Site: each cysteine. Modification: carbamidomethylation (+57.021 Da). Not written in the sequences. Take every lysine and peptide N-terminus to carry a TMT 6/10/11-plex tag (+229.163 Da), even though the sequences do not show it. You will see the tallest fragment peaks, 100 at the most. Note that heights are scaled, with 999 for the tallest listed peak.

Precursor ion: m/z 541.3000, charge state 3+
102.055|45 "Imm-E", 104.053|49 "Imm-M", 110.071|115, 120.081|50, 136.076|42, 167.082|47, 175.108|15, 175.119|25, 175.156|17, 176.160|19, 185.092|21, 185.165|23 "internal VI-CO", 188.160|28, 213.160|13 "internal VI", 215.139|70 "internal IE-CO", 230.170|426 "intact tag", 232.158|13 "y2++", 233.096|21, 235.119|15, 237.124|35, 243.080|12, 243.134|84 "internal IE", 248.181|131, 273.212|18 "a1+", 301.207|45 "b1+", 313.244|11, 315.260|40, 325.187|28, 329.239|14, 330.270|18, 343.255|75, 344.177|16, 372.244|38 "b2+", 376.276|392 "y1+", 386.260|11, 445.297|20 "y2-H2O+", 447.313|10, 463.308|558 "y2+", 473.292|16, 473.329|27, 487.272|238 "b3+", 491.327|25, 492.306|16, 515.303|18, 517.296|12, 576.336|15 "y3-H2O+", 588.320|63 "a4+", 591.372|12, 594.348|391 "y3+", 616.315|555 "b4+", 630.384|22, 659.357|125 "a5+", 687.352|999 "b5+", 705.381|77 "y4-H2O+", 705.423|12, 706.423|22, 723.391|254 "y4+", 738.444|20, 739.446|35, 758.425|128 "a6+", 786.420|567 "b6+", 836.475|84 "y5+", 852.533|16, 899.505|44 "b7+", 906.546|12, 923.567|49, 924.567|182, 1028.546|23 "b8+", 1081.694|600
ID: AADEAVIEMSK 99%
Chemical formula: C64[13C]8H122N14[15N]2O23S | Theoretical neutral mass: 1620.8799 Da | Precursor mass error: -1.0 ppm | Explained intensity: 74% | Backbone bonds with an ion: 10 of 10 | From protein: Calcium-activated chloride channel regulator 4 (CLCA4, Q14CN2) | Residues: 441-451 | Protein's organism: Homo sapiens | Residues whose order the peaks leave open: none

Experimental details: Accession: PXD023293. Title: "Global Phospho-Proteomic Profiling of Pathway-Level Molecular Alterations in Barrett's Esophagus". The biological material was derived from Homo sapiens. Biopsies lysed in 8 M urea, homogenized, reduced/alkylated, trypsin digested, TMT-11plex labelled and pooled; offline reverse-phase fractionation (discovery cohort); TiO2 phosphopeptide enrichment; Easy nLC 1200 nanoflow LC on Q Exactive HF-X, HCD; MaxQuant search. Recorded for this sample: material: esophageal biopsy; multiplexed: Barrett's esophagus, paired adjacent normal and non-Barrett's control biopsies. Digestion of the proteins employed trypsin. The mass spectrometer was Q Exactive HF-X. Note that fragments of known charge are reported as if singly charged.